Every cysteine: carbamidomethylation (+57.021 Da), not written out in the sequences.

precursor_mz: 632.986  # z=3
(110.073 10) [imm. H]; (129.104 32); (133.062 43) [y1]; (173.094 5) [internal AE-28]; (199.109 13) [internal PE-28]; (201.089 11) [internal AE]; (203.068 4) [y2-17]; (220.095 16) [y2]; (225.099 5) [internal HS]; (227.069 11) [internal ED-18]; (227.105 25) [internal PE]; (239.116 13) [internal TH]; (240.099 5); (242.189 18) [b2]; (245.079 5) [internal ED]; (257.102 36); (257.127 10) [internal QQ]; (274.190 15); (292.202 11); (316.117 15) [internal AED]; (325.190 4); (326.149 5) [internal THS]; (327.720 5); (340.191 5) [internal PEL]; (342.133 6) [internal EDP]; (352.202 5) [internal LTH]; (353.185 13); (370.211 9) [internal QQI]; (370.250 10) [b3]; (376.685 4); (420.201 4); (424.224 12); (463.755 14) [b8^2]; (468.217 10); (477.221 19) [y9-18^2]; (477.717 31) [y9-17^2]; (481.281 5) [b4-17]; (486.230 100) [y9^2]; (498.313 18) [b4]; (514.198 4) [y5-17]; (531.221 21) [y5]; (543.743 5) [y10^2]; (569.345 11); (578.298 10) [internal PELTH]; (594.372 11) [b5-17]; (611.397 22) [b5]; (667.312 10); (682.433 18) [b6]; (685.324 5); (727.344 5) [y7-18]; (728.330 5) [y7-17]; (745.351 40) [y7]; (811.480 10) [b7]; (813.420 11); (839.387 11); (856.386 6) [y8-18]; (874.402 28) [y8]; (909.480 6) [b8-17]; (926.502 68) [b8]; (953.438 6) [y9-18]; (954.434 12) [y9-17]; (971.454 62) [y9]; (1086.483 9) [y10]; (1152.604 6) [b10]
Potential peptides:
* LKQQIAEDPELTHSSSN (prob. 0.99)
Calculated monoisotopic mass: 1895.9225 Da; Matched intensity: 80%; Bonds covered: 12 of 16; Species: Homo sapiens; Neutral mass: 1895.936 Da

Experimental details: Taxon: Homo sapiens. Fragmentation = HCD.